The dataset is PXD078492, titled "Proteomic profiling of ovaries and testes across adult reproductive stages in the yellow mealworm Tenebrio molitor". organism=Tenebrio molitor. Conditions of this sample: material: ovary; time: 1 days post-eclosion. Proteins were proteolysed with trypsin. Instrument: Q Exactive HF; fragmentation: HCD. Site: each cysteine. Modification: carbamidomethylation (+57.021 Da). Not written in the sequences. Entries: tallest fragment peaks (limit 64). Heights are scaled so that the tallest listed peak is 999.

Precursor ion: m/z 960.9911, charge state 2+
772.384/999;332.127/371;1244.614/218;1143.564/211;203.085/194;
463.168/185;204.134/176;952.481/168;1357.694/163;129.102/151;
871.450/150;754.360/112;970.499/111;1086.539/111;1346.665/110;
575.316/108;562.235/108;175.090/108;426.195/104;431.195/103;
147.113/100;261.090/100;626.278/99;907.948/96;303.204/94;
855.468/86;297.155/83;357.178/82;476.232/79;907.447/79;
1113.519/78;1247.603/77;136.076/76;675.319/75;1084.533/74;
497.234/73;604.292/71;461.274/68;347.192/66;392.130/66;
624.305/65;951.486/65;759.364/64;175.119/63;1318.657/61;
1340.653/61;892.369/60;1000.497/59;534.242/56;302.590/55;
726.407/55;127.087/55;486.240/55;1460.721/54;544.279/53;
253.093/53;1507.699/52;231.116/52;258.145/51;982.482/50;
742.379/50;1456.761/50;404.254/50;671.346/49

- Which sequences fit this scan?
  RAEISNAIDNYVNGTVGK
Match confidence: near certain

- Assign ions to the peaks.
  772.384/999 [?];332.127/371 [?];1244.614/218 [?];1143.564/211 [?];203.085/194 [?];
463.168/185 [?];204.134/176 [y2];952.481/168 [precursor-NH3++];1357.694/163 [?];129.102/151 [y1-H2O];
871.450/150 [?];754.360/112 [?];970.499/111 [b9];1086.539/111 [?];1346.665/110 [b12];
575.316/108 [y6];562.235/108 [?];175.090/108 [?];426.195/104 [?];431.195/103 [?];
147.113/100 [y1];261.090/100 [?];626.278/99 [?];907.948/96 [?];303.204/94 [y3];
855.468/86 [b8];297.155/83 [?];357.178/82 [?];476.232/79 [?];907.447/79 [?];
1113.519/78 [?];1247.603/77 [b11];136.076/76 [imm Y];675.319/75 [?];1084.533/74 [b10];
497.234/73 [?];604.292/71 [?];461.274/68 [y5];347.192/66 [?];392.130/66 [?];
624.305/65 [b11++];951.486/65 [y9];759.364/64 [b14++];175.119/63 [?];1318.657/61 [?];
1340.653/61 [?];892.369/60 [?];1000.497/59 [?];534.242/56 [?];302.590/55 [?];
726.407/55 [?];127.087/55 [?];486.240/55 [?];1460.721/54 [b13];544.279/53 [?];
253.093/53 [?];1507.699/52 [?];231.116/52 [?];258.145/51 [internal GTV];982.482/50 [?];
742.379/50 [b7];1456.761/50 [?];404.254/50 [y4];671.346/49 [b6]
Apparently also in the isolation window: AMEMVLTGSQVPAQEAEK, 2+, precursor 959.97. Ions: b2 203.09, b3 332.13, y3 347.19, b4 463.17, y4 476.23, b5 562.24, y5 604.29, b6 675.32, y7 772.38, y8 871.45, y10 1086.54, y11 1143.56, y12 1244.61, y13 1357.69, y14 1456.76